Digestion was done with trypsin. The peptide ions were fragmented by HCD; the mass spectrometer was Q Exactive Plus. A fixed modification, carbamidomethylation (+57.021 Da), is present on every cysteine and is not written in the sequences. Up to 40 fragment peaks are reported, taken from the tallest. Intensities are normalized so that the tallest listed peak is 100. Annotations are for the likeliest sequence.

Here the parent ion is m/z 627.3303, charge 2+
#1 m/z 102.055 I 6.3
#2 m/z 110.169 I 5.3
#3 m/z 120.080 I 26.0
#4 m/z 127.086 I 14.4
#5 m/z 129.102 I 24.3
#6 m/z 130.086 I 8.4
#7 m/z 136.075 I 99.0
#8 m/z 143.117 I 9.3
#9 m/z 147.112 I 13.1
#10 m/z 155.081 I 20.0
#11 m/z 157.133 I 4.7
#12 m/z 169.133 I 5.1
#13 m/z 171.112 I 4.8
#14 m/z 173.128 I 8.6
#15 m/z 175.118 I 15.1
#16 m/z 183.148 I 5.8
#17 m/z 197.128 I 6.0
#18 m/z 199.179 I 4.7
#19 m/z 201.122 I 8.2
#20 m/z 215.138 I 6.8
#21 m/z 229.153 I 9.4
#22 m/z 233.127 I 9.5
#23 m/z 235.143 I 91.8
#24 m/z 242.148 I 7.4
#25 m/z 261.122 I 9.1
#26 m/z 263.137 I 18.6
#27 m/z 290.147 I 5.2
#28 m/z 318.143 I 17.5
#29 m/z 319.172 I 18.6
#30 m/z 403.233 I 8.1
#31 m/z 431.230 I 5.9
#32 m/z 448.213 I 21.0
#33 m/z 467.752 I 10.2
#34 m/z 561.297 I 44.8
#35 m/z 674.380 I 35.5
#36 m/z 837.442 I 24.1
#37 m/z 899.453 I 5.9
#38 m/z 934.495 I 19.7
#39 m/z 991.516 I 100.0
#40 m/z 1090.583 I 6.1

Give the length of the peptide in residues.
It has 11 residues.

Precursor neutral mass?
It comes to 1252.646 Da, via (m/z − 1.00728) × 2.

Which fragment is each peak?
y1 +R 175.118 | y3 +GS 319.172 | y4 +E 448.213 | y5 +L 561.297 | y6 +L 674.380 | y7 +Y 837.442 | y8 +P 934.495 | y8(2+) 467.752 | y9 +G 991.516 | y10 +V 1090.583 | b2 +YV 263.137 | a2 235.143 | internal GP-28 127.086 | internal GP 155.081 | internal PY-28 233.127 | internal PY 261.122 | internal GPY 318.143 | internal GPYL 431.230 | immonium E 102.055 | immonium Y 136.075

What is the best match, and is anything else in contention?
YVGPYLLEGSR (confidence 0.99)

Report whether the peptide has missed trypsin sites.
Zero.